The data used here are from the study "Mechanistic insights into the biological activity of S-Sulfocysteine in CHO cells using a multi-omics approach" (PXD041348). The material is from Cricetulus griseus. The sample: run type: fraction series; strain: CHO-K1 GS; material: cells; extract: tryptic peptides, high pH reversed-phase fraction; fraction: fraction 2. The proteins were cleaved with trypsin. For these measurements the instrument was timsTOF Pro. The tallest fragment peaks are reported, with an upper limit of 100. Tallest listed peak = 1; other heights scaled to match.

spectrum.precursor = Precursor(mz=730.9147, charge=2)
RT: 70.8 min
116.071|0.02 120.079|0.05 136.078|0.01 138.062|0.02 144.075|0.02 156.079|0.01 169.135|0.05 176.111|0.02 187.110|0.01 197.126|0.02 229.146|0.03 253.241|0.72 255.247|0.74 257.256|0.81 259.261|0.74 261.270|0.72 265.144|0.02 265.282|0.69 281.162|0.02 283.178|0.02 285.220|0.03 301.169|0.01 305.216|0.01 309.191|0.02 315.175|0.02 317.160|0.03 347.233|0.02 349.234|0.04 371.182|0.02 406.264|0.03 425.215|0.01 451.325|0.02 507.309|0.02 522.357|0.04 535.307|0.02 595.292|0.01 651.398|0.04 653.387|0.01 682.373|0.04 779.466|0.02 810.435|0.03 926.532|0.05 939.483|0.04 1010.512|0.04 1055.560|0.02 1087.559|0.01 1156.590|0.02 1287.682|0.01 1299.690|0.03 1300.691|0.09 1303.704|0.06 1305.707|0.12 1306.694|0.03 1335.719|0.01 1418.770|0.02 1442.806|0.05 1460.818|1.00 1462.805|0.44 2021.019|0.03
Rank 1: [TMTpro]-TEFQEAK[TMTpro], probable
Error: -1.3 ppm; Bond coverage: 6 of 6; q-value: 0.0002; Neutral mass: 1459.815 Da; Residues whose order the peaks leave open: none
Peak annotations:
imm. F 120.079
y5 926.532
y2 522.357
y3 651.398
b3 682.373
b6 1010.512
b5 939.483
b1 406.264
b4 810.435
y6 1055.560
y1 451.325
a2 507.309
y4 779.466
b2 535.307
intact tag 305.216